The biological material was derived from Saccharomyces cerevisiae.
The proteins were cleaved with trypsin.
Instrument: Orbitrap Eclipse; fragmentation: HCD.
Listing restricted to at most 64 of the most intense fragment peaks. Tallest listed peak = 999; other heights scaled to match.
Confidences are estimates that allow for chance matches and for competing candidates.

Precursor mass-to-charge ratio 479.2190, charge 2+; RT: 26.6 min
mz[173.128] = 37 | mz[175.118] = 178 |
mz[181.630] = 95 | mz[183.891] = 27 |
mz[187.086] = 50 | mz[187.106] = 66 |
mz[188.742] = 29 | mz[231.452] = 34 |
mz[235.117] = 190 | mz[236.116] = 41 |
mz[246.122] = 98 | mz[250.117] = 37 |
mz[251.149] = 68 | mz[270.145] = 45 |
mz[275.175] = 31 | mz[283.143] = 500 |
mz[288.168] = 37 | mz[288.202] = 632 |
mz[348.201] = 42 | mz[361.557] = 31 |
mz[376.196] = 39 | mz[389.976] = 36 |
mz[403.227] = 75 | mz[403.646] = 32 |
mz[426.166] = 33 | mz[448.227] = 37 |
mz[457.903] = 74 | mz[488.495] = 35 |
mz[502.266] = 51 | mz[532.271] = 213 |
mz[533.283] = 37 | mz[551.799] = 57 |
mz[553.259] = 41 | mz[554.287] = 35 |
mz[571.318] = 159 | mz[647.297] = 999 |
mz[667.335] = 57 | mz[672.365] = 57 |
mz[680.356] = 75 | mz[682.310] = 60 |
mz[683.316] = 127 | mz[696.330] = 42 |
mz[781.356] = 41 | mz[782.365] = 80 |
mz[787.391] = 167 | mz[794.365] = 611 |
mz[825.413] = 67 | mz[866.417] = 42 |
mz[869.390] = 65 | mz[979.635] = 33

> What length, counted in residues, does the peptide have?
Length: 7 residues.

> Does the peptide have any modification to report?
No, nothing to report.

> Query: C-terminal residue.
It is arginine (R).

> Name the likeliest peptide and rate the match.
YFDEDLR - 99%

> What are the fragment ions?
647.297 = y5 | 288.202 = y2 | 794.365 = y6 | 283.143 = a2 | 532.271 = y4 | 175.118 = y1 | 403.227 = y3 | 426.166 = b3

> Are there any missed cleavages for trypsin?
None.

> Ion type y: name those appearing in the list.
y1, y2, y3, y4, y5 and y6.

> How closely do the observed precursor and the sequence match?
That is an error of -0.5 ppm, since the calculated m/z is 479.2193.

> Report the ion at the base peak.
The m/z 647.297 peak is y5, meaning the last 5 residues (DEDLR), charge 1+.